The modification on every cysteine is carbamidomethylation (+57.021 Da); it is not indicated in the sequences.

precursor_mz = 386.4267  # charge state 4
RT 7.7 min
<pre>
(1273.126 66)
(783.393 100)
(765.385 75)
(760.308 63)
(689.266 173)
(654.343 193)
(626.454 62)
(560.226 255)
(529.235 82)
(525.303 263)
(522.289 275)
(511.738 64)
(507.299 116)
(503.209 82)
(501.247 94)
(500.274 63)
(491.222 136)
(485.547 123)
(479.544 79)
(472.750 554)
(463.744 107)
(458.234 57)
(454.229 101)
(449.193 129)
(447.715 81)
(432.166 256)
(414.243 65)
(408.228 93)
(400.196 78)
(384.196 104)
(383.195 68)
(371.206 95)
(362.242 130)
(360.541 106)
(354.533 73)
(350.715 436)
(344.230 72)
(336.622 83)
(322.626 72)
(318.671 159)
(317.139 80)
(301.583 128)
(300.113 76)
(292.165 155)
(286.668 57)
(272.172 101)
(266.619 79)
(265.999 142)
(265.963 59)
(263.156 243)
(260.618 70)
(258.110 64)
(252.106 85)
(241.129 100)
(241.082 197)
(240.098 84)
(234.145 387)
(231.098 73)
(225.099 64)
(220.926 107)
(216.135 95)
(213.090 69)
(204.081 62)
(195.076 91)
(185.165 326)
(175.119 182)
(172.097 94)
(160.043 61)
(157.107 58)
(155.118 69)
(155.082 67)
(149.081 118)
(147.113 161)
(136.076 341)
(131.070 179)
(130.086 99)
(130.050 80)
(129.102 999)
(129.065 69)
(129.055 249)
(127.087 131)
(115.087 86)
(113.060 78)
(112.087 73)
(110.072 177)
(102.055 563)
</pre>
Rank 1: ACRDQEEEYKSK
Probability: 99%
Chemical formula: C62H99N19O25S | Precursor mass error: -0.2 ppm | Share of listed intensity explained: 44% | Cleavages seen: 8 of 11 | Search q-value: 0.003 | Protein: Keratin, type II cytoskeletal 78 (KRT78, Q8N1N4) | Taxon: Homo sapiens | Observed mass: 1541.678 Da | Residues the ladder does not order: C2-D4, Q5-E6
Assignments:
102.055	immonium E
112.087	immonium R-NH3
129.102	y1-H2O
130.086	y1-NH3
136.076	immonium Y
147.113	y1
204.081	a2
216.135	y2-H2O
234.145	y2
252.106	b4++
263.156	y4++
318.671	y5-H2O++
344.230	y3-H2O
362.242	y3
383.195	y6-H2O++
400.196	internal RDQ
432.166	internal CRD
447.715	y7-H2O++
491.222	y11+++
503.209	b4
507.299	y4-H2O
511.738	y8-H2O++
525.303	y4
529.235	internal RDQE
560.226	internal CRDQ
654.343	y5
760.308	b6
765.385	y6-H2O
783.393	y6

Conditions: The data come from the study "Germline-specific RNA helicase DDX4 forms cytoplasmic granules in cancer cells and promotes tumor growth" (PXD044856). The sample analysed here came from Homo sapiens. Sample conditions: treatment: control IgG immunoprecipitation; extract: immunoprecipitate. The protein sample was treated with trypsin for digestion. Setup: LTQ Orbitrap Elite, HCD.